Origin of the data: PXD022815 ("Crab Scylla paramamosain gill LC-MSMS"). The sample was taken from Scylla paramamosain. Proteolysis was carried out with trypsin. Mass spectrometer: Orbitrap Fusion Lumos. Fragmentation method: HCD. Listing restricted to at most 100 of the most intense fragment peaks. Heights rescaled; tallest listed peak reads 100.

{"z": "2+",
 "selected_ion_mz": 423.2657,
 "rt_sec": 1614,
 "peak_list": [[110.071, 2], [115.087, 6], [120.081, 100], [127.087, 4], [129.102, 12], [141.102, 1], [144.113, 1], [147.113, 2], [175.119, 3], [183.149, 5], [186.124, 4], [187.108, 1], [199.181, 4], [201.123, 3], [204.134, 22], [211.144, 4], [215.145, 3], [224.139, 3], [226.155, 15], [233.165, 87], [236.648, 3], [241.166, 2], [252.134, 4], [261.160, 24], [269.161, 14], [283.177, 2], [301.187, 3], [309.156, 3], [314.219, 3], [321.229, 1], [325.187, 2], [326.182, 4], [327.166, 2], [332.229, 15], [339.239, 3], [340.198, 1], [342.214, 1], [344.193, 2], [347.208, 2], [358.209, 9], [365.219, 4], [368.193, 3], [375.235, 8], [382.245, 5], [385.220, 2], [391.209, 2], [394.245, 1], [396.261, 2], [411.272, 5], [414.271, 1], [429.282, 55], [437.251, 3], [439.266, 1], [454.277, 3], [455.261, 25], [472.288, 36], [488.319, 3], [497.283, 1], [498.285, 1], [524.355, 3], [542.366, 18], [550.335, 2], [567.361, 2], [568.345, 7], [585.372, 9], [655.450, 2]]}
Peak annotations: 120.081 [imm F]; 175.119 [y1+]; 183.149 [int LP-CO]; 201.123 [int LS]; 211.144 [int LP]; 233.165 [a2+]; 236.648 [y4++]; 261.160 [b2+]; 358.209 [y3-NH3+]; 375.235 [y3+]; 454.277 [y4-H2O+]; 455.261 [y4-NH3+]; 472.288 [y4+]; 567.361 [y5-H2O+]; 568.345 [y5-NH3+]; 585.372 [y5+]
Top candidate: FLLPLSR (prob. 0.85) or other (prob. 0.15)
Formula: C41H68N10O9; Monoisotopic mass: 844.5171 Da; Error: -0.3 ppm; Backbone bonds with an ion: 4 of 6; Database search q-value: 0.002; Protein's organism: Scylla paramamosain; Measured neutral mass: 844.517 Da